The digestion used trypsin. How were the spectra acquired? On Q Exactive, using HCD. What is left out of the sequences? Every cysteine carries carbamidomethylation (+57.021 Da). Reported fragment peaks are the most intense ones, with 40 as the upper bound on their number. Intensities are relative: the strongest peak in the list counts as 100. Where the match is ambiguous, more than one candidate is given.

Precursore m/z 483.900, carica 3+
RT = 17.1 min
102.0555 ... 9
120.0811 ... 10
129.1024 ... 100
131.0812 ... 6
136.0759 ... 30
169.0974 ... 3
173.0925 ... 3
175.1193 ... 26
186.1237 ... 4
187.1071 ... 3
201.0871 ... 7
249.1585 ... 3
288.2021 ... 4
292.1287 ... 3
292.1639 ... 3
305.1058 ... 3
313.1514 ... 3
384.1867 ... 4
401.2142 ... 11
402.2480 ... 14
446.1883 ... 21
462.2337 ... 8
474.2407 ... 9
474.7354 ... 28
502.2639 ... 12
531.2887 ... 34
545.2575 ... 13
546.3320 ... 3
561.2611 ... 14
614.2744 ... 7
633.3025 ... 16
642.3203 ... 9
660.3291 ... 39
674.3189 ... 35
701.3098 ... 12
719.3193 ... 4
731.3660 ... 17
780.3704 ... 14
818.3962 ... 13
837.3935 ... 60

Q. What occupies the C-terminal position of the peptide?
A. R (arginine).

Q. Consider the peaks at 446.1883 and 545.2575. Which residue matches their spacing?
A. gap=99.0692; residue=valine (V); residue mass=99.0684

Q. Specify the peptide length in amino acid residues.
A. The peptide has 13 residues.

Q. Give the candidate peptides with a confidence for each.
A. KDSDVSSAEENLR
Probability: 0.99

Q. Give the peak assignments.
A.
- 175.1193: y1
- 288.2021: y2
- 402.2480: y3
- 531.2887: y4
- 660.3291: y5
- 731.3660: y6
- 818.3962: y7
- 446.1883: b4
- 545.2575: b5
- 719.3193: b7
- 642.3203: y5-H2O
- 313.1514: b3-H2O
- 614.2744: b6-H2O
- 701.3098: b7-H2O
- 102.0555: imm E

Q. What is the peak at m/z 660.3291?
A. The annotation at m/z 660.3291 is y5, which stands for the last 5 residues (EENLR), charge 1+.

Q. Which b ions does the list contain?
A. b4, b5 and b7.